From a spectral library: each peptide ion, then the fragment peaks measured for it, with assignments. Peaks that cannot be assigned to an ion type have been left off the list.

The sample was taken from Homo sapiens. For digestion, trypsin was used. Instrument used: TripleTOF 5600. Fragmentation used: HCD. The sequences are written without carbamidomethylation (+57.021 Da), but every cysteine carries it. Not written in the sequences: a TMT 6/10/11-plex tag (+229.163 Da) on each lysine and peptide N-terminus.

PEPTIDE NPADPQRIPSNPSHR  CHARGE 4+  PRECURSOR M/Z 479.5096
110.071 30 immonium H
158.092 5 y1-NH3
175.119 33 y1
230.170 50 intact tag
284.124 8 internal PAD
312.178 10 y2
316.218 8 a1
344.214 100 b1
382.222 10 internal PQR
399.210 15 y3
496.266 27 y4
504.778 16 b7 2+
512.303 10 b3
627.331 41 b4
644.847 10 y11 2+
645.348 12 y11 2+ 13C
Certainty: secure

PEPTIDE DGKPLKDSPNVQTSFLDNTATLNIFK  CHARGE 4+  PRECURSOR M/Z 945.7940
120.081 27 immonium F
200.139 8 internal VQ-CO
212.103 5 internal PN
228.134 8 internal VQ
230.170 100 intact tag
345.198 17 b1
376.276 51 y1
481.305 21 b7 3+
523.345 69 y2
580.681 21 b10 3+
613.704 9 b11 3+
636.429 20 y3
656.390 15 b12 3+
683.427 5 internal PLKD
690.074 5 b13 3+
721.453 46 b7 2+
731.479 6 a3
733.449 5 y4-NH3
750.471 26 y4
759.475 14 b3
764.969 9 b8 2+
863.554 9 y5
870.516 28 b10 2+
920.051 10 b11 2+
964.602 9 y6
984.078 12 b12 2+
1069.116 5 b14-H2O 2+
Certainty: secure

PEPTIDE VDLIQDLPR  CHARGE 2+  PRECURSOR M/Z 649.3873
158.092 9 y1-NH3
175.119 44 y1
230.171 100 intact tag
255.146 18 y2-NH3
272.172 15 y2
301.245 7 a1
329.239 9 b1
385.257 31 y3
444.267 30 b2
557.352 22 b3
670.435 12 b4
854.505 10 y7
913.521 23 b6
Certainty: secure